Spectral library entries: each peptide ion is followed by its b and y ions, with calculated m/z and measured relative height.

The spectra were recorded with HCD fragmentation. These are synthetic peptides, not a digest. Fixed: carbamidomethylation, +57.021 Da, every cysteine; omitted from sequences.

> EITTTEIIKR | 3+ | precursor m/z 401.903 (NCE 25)
<peaks>
175.119:8 "y1"
243.134:4 "b2"
265.195:5 "y4^2+"
303.214:4 "y2"
329.716:6 "y5^2+"
380.240:48 "y6^2+"
416.298:13 "y3"
430.764:64 "y7^2+"
481.287:100 "y8^2+"
529.382:15 "y4"
537.830:3 "y9^2+"
546.277:2 "b5"
658.425:17 "y5"
759.472:23 "y6"
860.520:2 "y7"
</peaks>

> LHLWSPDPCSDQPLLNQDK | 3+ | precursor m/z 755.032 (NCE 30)
<peaks>
147.113:4 "y1"
251.150:36 "b2"
262.140:9 "y2"
364.234:42 "b3"
390.198:5 "y3"
414.235:22 "y7^2+"
473.743:5 "b8^2+"
504.241:29 "y4"
550.314:16 "b4"
553.758:1 "b9^2+"
617.325:27 "y5"
637.346:31 "b5"
707.835:21 "y12^2+"
718.817:2 "b12^2+"
730.409:13 "y6"
734.398:2 "b6"
767.343:1 "b13^2+"
813.875:2 "y14^2+"
827.462:100 "y7"
849.425:56 "b7"
946.478:3 "b8"
955.521:5 "y8"
1070.548:7 "y9"
1106.509:8 "b9"
1157.580:15 "y10"
1308.568:5 "b11"
1317.610:4 "y11"
1414.663:2 "y12"
1436.626:6 "b12"
</peaks>

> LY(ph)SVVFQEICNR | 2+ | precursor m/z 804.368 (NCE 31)
<peaks>
175.119:9 "y1"
289.162:4 "y2"
357.121:41 "b2"
444.153:40 "b3"
449.193:15 "y3"
543.221:28 "b4"
562.277:15 "y4"
642.290:6 "b5"
691.319:21 "y5"
819.378:33 "y6"
966.446:100 "y7"
1065.515:59 "y8"
1164.583:10 "y9"
1251.615:32 "y10"
1494.645:3 "y11"
</peaks>

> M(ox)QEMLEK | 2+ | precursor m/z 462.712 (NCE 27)
<peaks>
147.113:100 "y1"
276.101:21 "b2"
276.155:29 "y2"
389.239:24 "y3"
405.144:16 "b3"
520.280:59 "y4"
536.184:7 "b4"
649.323:60 "y5"
777.381:37 "y6"
</peaks>

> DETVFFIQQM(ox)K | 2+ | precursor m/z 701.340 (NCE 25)
<peaks>
147.113:4 "y1"
245.077:20 "b2"
294.148:7 "y2"
346.124:32 "b3"
422.207:11 "y3"
445.193:13 "b4"
479.247:8 "y7^2+"
528.781:2 "y8^2+"
550.265:19 "y4"
579.305:4 "y9^2+"
592.261:7 "b5"
663.349:27 "y5"
739.330:5 "b6"
810.418:43 "y6"
852.414:2 "b7"
957.486:100 "y7"
1056.555:17 "y8"
1157.602:8 "y9"
</peaks>

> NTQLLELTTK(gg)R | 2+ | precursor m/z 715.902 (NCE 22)
<peaks>
175.119:15 "y1"
216.098:10 "b2"
344.156:40 "b3"
417.257:11 "y2"
457.241:50 "b4"
518.305:25 "y3"
570.325:28 "b5"
608.356:29 "y9^2+"
619.352:63 "y4"
658.880:38 "y10^2+"
699.367:26 "b6"
732.436:57 "y5"
812.451:26 "b7"
861.479:100 "y6"
913.499:10 "b8"
974.563:80 "y7"
1087.647:44 "y8"
1215.706:14 "y9"
1256.684:6 "b10"
</peaks>

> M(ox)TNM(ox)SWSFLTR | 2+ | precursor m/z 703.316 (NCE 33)
<peaks>
175.119:37 "y1"
249.090:51 "b2"
276.167:33 "y2"
363.133:13 "b3"
389.251:32 "y3"
510.169:8 "b4"
536.319:34 "y4"
623.351:100 "y5"
809.430:68 "y6"
896.462:94 "y7"
1043.498:18 "y8"
1157.541:21 "y9"
1258.589:4 "y10"
</peaks>